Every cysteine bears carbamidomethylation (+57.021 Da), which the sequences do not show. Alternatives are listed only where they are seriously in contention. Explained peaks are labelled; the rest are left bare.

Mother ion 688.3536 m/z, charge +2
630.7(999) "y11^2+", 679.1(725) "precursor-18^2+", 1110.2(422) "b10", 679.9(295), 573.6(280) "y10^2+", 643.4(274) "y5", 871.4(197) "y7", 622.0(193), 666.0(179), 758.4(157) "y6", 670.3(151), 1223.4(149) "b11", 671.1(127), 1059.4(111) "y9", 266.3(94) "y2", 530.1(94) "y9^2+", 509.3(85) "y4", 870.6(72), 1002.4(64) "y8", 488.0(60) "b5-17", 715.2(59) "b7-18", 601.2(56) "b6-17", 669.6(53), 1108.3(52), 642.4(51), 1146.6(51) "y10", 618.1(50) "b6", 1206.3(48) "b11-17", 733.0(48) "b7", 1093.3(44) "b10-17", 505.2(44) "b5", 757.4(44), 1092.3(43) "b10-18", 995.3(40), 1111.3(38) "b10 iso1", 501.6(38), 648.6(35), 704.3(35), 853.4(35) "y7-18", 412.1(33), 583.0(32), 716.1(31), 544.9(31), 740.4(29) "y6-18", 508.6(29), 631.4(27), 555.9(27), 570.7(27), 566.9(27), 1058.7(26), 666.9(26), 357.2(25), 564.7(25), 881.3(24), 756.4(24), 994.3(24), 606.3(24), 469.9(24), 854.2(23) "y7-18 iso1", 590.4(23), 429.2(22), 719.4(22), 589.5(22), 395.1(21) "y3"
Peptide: DNSGMIDK(+6.02)NELK(+6.02) (near certain)
Modifications: a heavy SILAC label on K8 and a heavy SILAC label on K12
Chemical formula: C43[13C]12H94N16O22S
Monoisotopic mass: 1374.6852 Da
Bonds covered: 11 of 11
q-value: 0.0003
Source protein: Programmed cell death protein 6 (Pdcd6, P12815)
Residues: 105-116

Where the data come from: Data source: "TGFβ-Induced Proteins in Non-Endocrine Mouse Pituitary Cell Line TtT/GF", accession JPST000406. Source organism: Mus musculus. The sample: strain: TtT/GF; material: cultured cells; silac mix: vehicle (light) and SB431542 TGFβ receptor I inhibitor (heavy); fraction: fraction 3. Enzyme used for proteolysis: trypsin. The mass spectrometer was LTQ Orbitrap. Fragment m/z values are accurate only to about 0.5.